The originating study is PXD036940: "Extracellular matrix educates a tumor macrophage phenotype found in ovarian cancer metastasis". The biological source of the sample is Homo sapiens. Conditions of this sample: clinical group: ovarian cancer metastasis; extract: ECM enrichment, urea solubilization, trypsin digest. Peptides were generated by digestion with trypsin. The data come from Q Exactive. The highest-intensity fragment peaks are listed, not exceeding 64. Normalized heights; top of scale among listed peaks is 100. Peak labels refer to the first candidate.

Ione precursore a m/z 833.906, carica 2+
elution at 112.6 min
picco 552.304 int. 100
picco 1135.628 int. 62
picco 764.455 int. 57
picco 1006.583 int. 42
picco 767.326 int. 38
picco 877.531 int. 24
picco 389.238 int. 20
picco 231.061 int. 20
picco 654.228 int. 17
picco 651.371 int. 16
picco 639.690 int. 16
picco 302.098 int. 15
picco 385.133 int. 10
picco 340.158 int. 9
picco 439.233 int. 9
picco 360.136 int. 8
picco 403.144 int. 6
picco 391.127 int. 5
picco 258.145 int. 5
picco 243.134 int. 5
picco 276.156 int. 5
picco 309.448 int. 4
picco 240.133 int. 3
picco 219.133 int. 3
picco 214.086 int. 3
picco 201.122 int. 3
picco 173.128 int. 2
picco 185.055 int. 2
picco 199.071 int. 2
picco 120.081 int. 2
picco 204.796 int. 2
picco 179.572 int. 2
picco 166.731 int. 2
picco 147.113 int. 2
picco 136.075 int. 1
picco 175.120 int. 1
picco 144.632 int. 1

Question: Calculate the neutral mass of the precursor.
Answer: Taking the proton mass 1.00728 off the m/z and then multiplying by 2 gives 1665.797 Da.

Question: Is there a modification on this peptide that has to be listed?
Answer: Yes, it carries deamidation on N2.

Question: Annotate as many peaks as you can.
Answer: y1 +K (147.113); y2 +E (276.156); y3 +L (389.238); y4 +Y (552.304); y5 +V (651.371); y6 +L (764.455); y7 +I (877.531); y8 +E (1006.583); y9 +E (1135.628); b2 +DN[Deamidated] (231.061); b3 +A (302.098); b4 +T (403.144); y2-H2O (258.145); b4-H2O (385.133); internal EI (243.134); immonium Y (136.075)

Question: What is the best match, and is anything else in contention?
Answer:
  DN[Deamidated]ATEEEILVYLEK (almost certain, 98%)

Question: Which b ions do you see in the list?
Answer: b2, b3 and b4.

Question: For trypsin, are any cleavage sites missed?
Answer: No, none.